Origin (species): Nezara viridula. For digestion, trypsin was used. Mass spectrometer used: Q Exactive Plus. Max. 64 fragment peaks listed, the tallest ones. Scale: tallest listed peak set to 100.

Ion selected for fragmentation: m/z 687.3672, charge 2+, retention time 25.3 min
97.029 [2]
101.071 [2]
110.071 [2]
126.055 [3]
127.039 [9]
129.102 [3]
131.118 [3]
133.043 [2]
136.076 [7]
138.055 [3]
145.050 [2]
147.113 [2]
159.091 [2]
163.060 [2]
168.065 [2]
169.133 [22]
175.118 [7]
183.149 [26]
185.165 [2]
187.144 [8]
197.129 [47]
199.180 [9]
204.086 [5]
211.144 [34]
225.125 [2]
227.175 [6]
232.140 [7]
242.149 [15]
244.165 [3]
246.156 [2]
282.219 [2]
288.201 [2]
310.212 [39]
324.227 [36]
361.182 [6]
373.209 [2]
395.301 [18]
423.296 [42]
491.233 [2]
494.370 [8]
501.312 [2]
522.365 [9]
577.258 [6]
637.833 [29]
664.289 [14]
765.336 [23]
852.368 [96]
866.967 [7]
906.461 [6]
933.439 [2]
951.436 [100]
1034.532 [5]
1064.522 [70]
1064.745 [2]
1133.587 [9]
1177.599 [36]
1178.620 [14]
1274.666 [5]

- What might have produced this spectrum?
  VPIIVSTSSEEGR (confident)

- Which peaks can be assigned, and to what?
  {"169.133": "a2", "175.118": "y1", "183.149": "PI-CO internal", "197.129": "b2", "199.180": "II-CO internal", "211.144": "PI internal", "227.175": "II internal", "232.140": "y2", "282.219": "a3", "310.212": "b3", "324.227": "PII internal", "361.182": "y3", "395.301": "a4", "423.296": "b4", "494.370": "a5", "522.365": "b5", "577.258": "y5", "637.833": "y12(2+)", "664.289": "y6", "765.336": "y7", "852.368": "y8", "951.436": "y9", "1064.522": "y10", "1177.599": "y11", "1274.666": "y12"}

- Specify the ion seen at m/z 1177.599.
  m/z 1177.599 is y11: the last 11 residues (IIVSTSSEEGR), charge 1+.

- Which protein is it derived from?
  HECT-type E3 ubiquitin transferase (NEZAVI_LOCUS8442, A0A9P0MIR2), residues 2159 to 2171.

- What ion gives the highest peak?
  Ion: y9. m/z: 951.436. Corresponds to the last 9 residues (VSTSSEEGR), charge 1+.

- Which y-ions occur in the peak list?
  y1, y2, y3, y5, y6, y7, y8, y9, y10, y11 and y12.